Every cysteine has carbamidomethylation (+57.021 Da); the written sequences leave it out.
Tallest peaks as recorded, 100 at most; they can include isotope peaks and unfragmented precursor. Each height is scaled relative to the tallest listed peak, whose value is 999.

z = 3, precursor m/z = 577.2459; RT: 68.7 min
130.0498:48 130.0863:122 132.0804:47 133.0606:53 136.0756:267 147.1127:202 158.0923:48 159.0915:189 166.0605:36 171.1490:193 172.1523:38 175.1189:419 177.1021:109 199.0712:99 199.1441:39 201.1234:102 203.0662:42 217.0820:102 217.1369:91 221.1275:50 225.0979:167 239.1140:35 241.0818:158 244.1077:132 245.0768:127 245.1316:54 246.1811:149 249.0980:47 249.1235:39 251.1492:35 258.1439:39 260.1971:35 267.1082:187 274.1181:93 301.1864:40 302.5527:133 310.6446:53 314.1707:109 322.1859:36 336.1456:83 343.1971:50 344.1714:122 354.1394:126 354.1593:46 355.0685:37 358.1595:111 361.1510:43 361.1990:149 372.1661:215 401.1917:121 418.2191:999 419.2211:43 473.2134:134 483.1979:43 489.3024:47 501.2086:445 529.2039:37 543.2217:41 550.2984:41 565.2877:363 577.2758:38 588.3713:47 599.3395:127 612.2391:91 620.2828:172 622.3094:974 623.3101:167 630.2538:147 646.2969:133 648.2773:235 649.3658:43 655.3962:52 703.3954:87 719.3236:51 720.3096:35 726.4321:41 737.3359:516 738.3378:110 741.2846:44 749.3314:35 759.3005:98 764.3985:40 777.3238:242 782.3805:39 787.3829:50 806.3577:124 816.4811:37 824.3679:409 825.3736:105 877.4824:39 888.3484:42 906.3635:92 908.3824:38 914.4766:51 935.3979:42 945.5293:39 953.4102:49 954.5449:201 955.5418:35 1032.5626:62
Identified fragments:
y1 175.1189
y2 361.1990
y3 418.2191
y4 565.2877
y5 622.3094
y6 737.3359
y7 824.3679
y8 953.4102
b3 372.1661
b4 501.2086
b5 648.2773
b6 777.3238
b7 906.3635
y1-NH3 158.0923
y3-NH3 401.1917
y6-NH3 720.3096
y7-H2O 806.3577
y8-H2O 935.3979
b3-H2O 354.1593
b4-H2O 483.1979
b7-H2O 888.3484
a3 344.1714
a4 473.2134
a5 620.2828
ES-H2O internal 199.0712
SN[+0.9840] internal 203.0662
ES internal 217.0820
SH internal 225.0979
HE-CO internal 239.1140
GW internal 244.1077
HE-H2O internal 249.0980
HE internal 267.1082
SHE internal 354.1394
HEFE internal 543.2217
Imm-W 159.0915
y3 iso1 419.2211
y5 iso1 623.3101
y6 iso1 738.3378
y7 iso1 825.3736
Hits:
  FSHEFEESN[+0.9840]GFGWR - 0.99
Modifications: deamidation on N9; Molecular formula: C79H100N20O25; Calculated mass: 1728.7168 Da; Precursor mass error: -0.6 ppm; Intensity explained: 62%; Bonds covered: 11 of 13; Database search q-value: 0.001; Observed mass: 1728.716 Da

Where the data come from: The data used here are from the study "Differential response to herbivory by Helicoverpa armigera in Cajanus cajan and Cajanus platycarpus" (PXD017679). The specimen is from Cajanus cajan. Recorded for this sample: material: leaf. Proteolysis was carried out with trypsin. Acquisition instrument: Q Exactive HF.